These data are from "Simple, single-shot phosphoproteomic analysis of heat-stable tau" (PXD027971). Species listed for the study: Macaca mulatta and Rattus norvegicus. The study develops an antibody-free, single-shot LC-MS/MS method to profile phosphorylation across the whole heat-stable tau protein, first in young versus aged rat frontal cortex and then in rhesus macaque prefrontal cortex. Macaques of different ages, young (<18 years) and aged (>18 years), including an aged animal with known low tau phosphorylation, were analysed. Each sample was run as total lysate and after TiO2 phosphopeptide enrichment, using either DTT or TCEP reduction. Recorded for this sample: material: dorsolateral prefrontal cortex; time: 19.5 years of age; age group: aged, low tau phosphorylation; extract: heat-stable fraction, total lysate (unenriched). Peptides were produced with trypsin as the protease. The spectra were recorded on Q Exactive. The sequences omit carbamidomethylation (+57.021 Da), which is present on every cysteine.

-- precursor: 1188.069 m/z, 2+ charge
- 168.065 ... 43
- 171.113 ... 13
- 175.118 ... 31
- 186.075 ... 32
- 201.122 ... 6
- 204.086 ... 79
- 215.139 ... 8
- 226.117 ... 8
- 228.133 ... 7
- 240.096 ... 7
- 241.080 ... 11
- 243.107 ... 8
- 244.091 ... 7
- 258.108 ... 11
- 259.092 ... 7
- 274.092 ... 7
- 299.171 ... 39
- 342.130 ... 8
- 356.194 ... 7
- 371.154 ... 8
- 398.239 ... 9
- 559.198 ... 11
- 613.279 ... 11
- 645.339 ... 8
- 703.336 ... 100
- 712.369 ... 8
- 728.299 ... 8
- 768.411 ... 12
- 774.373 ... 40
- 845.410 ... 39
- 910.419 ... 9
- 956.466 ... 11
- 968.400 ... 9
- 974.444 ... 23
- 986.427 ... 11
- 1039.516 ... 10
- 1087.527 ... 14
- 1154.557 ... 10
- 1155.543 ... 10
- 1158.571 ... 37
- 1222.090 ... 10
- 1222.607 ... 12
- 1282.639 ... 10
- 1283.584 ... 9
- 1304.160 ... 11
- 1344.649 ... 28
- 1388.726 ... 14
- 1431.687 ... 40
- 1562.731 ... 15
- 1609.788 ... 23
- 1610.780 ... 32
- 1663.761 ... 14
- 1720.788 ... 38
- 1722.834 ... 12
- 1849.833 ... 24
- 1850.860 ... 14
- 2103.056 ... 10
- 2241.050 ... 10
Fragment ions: y1 +R at 175.118 | y6 at 703.336 | y7 +A at 774.373 | y8 +A at 845.410 | y9 +E at 974.444 | y10 +L at 1087.527 | y11 +A at 1158.571 | y12 +W at 1344.649 | y13 +S at 1431.687 | y14 +M at 1562.731 | y15 +T at 1663.761 | y16 +G at 1720.788 | y17 +E at 1849.833 | b2 +GL at 171.113 | b3 +Q at 299.171 | b4 +V at 398.239 | b7 +QEG at 712.369 | int. PQ at 226.117 | int. QV at 228.133 | int. QE-H2O at 240.096 | int. QE at 258.108 | int. QVQ at 356.194
ID: GLQVQEGTMSWALEAAPQTSDR, 99%
Chemical formula: C100H159N29O36S
Theoretical neutral mass: 2374.1223 Da
Species: Macaca mulatta
Order taken from the database: G1-L2, P17-D21